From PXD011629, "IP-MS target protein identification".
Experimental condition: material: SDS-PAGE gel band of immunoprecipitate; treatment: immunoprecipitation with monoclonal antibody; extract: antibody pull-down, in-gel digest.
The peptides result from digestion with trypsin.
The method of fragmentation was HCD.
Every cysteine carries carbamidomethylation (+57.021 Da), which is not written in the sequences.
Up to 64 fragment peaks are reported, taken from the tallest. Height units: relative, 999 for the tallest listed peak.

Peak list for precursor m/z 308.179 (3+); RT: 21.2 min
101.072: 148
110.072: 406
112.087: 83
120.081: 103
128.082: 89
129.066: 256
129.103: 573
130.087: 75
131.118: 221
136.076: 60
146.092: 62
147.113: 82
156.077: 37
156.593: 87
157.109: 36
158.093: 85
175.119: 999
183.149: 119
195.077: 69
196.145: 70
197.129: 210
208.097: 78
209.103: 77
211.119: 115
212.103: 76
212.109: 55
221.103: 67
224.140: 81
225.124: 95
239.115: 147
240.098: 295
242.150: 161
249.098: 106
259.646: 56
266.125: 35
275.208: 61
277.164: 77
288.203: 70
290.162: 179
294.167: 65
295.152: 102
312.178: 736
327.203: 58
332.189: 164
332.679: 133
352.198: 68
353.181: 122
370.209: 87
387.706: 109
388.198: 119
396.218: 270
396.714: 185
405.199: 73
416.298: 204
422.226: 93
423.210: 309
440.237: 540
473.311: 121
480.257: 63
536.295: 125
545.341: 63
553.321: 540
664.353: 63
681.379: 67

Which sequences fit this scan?
LQQLQHR (0.98)

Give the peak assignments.
175.119: y1
312.178: y2
156.593: y2(2+)
440.237: y3
553.321: y4
277.164: y4(2+)
681.379: y5
242.150: b2
370.209: b3
157.109: y1-18
158.093: y1-17
294.167: y2-18
295.152: y2-17
422.226: y3-18
423.210: y3-17
212.109: y3-17(2+)
536.295: y4-17
664.353: y5-17
332.679: y5-17(2+)
396.714: y6-17(2+)
224.140: b2-18
225.124: b2-17
352.198: b3-18
353.181: b3-17
266.125: int. QH
101.072: Imm-Q
110.072: Imm-H
112.087: Imm-R-17

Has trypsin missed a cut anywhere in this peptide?
Missed cleavages: none.

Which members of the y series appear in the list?
y1, y2, y3, y4 and y5.